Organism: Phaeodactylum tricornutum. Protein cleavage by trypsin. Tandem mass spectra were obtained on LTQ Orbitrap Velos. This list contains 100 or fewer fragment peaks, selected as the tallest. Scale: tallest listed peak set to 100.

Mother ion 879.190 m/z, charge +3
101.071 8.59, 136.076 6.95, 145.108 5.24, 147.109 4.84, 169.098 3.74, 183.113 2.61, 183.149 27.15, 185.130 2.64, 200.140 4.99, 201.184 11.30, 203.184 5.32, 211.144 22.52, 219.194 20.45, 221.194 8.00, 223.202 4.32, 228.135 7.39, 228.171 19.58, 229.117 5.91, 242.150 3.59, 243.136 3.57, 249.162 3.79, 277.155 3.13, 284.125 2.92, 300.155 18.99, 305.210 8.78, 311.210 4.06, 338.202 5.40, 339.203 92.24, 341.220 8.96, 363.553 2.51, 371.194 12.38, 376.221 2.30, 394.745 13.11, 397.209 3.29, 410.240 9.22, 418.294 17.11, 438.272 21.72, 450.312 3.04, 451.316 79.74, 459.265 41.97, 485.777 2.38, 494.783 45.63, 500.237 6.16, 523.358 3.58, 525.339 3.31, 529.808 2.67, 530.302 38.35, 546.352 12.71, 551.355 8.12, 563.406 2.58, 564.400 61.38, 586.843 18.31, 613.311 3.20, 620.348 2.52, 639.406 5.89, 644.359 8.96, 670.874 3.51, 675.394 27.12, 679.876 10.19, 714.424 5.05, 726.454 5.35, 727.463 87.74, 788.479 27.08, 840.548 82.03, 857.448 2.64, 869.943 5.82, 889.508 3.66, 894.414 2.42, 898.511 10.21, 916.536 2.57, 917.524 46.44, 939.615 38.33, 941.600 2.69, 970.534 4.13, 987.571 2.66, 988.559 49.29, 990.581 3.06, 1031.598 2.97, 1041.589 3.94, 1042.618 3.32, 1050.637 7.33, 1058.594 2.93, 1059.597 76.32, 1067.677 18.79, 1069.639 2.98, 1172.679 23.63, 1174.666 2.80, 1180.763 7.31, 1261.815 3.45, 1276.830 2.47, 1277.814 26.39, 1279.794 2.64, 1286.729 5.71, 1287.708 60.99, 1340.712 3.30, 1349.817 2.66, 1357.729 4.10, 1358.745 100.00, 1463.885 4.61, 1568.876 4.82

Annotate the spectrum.
y1 +K[+304.2054] 451.316
y2 +L 564.400
y3 +Y 727.463
y4 +L 840.548
y5 +V 939.615
y6 +Q 1067.677
y7 +L 1180.763
y8 +P 1277.814
y8 2+ 639.406
y10 +DA 1463.885
b1 +[+304.2054]-L 418.294
b2 +Q 546.352
b3 +E 675.394
b4 +L 788.479
b5 +E 917.524
b6 +A 988.559
b7 +A 1059.597
b8 +L 1172.679
b9 +D 1287.708
b10 +A 1358.745
b12 +PL 1568.876
y6-NH3 1050.637
b7-H2O 1041.589
a7 1031.598
int. AP 169.098
int. PL-CO 183.149
int. QV-CO 200.140
int. PL 211.144
int. QV 228.135
int. LD 229.117
int. LQ 242.150
int. LY 277.155
int. DAP 284.125
int. ALD 300.155
int. PLQ 339.203
int. LQV 341.220
int. QEL 371.194
int. VLY 376.221
int. LDAP 397.209
int. APLQ 410.240
int. PLQV 438.272
int. QELE 500.237
int. PLQVL 551.355
imm(Q) 101.071
imm(Y) 136.076
whole tag 305.210

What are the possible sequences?
[+304.2054]-LQELEAALDAPLQVLYLK[+304.2054]
ID confidence: 99%